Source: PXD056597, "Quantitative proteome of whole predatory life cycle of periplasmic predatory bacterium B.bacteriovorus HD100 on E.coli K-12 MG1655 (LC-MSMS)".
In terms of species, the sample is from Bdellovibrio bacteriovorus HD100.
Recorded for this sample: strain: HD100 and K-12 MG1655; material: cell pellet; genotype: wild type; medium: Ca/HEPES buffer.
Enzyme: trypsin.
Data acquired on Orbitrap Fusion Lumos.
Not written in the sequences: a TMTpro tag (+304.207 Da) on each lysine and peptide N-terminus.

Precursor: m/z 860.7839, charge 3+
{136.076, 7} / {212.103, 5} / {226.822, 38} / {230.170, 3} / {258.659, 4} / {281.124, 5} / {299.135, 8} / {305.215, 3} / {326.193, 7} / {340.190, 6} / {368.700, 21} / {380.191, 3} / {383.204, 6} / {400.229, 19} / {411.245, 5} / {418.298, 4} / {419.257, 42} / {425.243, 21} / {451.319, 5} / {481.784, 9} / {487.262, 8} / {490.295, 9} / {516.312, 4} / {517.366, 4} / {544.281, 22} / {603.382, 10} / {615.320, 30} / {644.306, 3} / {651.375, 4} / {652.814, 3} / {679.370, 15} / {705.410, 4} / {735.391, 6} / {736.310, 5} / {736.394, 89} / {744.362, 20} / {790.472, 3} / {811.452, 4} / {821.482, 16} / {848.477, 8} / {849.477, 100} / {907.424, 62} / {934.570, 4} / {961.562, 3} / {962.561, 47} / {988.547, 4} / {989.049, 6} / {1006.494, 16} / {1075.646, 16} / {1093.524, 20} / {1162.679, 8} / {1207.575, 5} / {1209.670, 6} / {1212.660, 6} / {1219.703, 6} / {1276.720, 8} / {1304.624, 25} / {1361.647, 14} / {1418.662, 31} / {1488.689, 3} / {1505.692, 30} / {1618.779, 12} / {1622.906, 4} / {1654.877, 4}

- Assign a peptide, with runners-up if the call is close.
  NPYGIILSGGPNSVYEAGSPQR (0.99)

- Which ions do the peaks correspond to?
  400.23 is y3; 487.26 is y4; 544.28 is y5; 615.32 is y6; 744.36 is y7; 907.42 is y8; 1006.49 is y9; 1093.52 is y10; 1207.58 is y11; 1304.62 is y12; 652.81 is y12 2+; 1361.65 is y13; 1418.66 is y14; 1505.69 is y15; 1618.78 is y16; 419.26 is b1; 516.31 is b2; 679.37 is b3; 736.39 is b4; 849.48 is b5; 962.56 is b6; 1075.65 is b7; 1162.68 is b8; 1219.70 is b9; 1276.72 is b10; 383.20 is y3-NH3; 644.31 is y12-NH3 2+; 651.38 is a3; 821.48 is a5; 934.57 is a6; 212.10 is internal-PN; 281.12 is internal-PNS-H2O; 299.14 is internal-PNS; 136.08 is immonium Y; 305.22 is cleaved tag

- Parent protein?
  GMP synthase [glutamine-hydrolyzing] (guaA, Q6MLD2), residues 44 to 65.

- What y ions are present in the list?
  y3, y4, y5, y6, y7, y8, y9, y10, y11, y12, y13, y14, y15 and y16.

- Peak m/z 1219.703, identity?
  The m/z 1219.703 peak is b9, meaning the first 9 residues (NPYGIILSG), charge 1+.

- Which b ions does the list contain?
  b1, b2, b3, b4, b5, b6, b7, b8, b9 and b10.